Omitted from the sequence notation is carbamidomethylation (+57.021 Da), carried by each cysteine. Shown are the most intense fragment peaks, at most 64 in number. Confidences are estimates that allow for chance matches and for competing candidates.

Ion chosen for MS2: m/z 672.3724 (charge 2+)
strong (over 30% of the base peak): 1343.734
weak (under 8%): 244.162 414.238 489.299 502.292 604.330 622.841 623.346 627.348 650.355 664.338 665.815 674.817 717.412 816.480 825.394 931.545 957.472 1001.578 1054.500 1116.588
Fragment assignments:
m/z 502.292: y_4
m/z 1116.588: y_10
m/z 957.472: b_9
m/z 1343.734: parent
Rank 1: RAEVGITDDLVR - 90%
Formula: C56H98N18O20
Monoisotopic mass: 1342.7205 Da
Mass error: +7.3 ppm
Intensity explained: 78%
Precursor neutral mass: 1342.730 Da

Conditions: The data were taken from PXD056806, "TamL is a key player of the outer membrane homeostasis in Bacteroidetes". Sample organism: Flavobacterium johnsoniae. The sample: medium: CYE medium. The proteins had been digested by trypsin. Run on timsTOF Pro.